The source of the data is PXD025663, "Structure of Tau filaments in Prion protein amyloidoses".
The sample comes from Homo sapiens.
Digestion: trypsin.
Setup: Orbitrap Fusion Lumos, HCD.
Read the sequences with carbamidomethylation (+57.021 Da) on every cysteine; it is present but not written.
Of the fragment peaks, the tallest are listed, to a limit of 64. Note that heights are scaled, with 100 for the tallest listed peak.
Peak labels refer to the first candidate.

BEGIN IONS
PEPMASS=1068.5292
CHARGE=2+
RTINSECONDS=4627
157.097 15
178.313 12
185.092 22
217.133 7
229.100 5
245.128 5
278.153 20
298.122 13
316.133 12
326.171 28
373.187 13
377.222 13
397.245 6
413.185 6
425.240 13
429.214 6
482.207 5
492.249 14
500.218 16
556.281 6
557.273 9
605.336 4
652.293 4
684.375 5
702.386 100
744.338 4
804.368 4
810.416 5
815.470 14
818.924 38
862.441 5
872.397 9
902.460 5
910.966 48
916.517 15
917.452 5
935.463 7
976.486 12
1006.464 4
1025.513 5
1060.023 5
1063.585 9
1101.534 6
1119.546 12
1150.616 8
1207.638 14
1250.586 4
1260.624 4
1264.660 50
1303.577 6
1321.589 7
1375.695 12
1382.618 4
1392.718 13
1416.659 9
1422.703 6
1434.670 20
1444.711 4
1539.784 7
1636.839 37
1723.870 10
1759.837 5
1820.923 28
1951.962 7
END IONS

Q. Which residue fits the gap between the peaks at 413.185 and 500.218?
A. gap=87.033; residue=serine (S); residue mass=87.032

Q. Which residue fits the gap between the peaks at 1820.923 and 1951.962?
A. Peak-to-peak difference 131.039; matches methionine (M), residue mass 131.040.

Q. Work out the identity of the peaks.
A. 157.097 is a2, 185.092 is b2, 217.133 is PF-CO internal, 229.100 is PM internal, 245.128 is PF internal, 278.153 is y2, 298.122 is b3-H2O, 316.133 is b3, 326.171 is PLD internal, 373.187 is PFQ internal, 377.222 is y3, 413.185 is b4, 425.240 is PLDV internal, 429.214 is PSPF internal, 482.207 is b5-H2O, 492.249 is y4, 500.218 is b5, 556.281 is PLDVM internal, 557.273 is PSPFQ internal, 605.336 is y5, 684.375 is y6-H2O, 702.386 is y6, 744.338 is b7, 810.416 is y15-NH3++, 815.470 is y7, 818.924 is y15++, 862.441 is y16++, 872.397 is b8, 902.460 is y17-NH3++, 910.966 is y17++, 916.517 is y8, 976.486 is y18++, 1060.023 is precursor-NH3++, 1063.585 is y9, 1150.616 is y10, 1207.638 is y11, 1264.660 is y12, 1303.577 is b13-H2O, 1321.589 is b13, 1375.695 is y13-NH3, 1392.718 is y13, 1416.659 is b14-H2O, 1434.670 is b14, 1539.784 is y14, 1636.839 is y15, 1723.870 is y16, 1759.837 is b17, 1820.923 is y17, 1951.962 is y18

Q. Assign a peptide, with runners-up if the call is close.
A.
* SPMPSPFQGGSFTLPLDVMK 0.99

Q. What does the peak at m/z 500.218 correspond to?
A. The peak at m/z 500.218 comes from b5, that is, the first 5 residues (SPMPS), charge 1+.

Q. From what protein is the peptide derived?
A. Microtubule-associated protein 2 (MAP2, P11137), residues 311 to 330.